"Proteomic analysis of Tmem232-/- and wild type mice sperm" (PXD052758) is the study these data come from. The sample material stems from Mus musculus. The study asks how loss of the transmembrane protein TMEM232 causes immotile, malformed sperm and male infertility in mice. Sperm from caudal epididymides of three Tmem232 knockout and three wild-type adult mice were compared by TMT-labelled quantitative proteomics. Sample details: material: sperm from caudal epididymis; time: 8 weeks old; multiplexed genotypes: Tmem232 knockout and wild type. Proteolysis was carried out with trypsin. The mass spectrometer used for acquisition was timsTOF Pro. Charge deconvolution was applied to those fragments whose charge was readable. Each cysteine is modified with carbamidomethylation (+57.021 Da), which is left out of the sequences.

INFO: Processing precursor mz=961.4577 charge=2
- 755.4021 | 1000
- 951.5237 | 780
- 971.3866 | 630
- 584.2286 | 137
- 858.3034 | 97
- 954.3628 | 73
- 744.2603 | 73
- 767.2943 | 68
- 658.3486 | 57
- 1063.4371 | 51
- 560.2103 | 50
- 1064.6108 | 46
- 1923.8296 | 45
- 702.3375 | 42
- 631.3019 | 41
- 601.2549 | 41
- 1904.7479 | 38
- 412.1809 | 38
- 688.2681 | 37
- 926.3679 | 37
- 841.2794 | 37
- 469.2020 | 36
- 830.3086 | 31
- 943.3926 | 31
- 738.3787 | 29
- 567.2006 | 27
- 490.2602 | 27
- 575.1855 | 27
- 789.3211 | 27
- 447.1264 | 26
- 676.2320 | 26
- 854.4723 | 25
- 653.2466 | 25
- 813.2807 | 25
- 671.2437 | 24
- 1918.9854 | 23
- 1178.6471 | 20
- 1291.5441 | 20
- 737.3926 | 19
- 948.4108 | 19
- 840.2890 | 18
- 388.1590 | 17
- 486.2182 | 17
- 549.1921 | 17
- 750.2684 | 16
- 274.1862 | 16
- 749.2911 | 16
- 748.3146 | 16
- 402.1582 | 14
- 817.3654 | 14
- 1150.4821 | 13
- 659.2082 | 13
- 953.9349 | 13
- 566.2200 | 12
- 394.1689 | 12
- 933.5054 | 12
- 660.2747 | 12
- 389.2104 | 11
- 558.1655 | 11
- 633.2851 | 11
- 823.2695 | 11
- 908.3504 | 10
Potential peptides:
  [-17.0265]-QATQGDCNIPVPPATDVR, probability 99%
Mods: cyclisation to pyroglutamate on the N-terminus; Monoisotopic mass: 1920.9000 Da; Bonds covered: 12 of 17; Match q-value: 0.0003; Source protein: Diazepam-binding inhibitor-like 5 (Dbil5, O09035); Protein positions: 34-51; Taxon: Mus musculus
Fragment annotation:
mz,ion
274.1862,y2
389.2104,y3
394.1689,b4-18
402.1582,internal TQGD
412.1809,b4
447.1264,internal GDCN
469.2020,b5
490.2602,y4
566.2200,b6-18
567.2006,b6-17
584.2286,b6
658.3486,y6
737.3926,y7-18
738.3787,y7-17
744.2603,b7
755.4021,y7
830.3086,a8
840.2890,b8-18
841.2794,b8-17
854.4723,y8
858.3034,b8
933.5054,y9-18
943.3926,a9
951.5237,y9
954.3628,b9-17
971.3866,b9
1064.6108,y10
1150.4821,b11-17
1178.6471,y11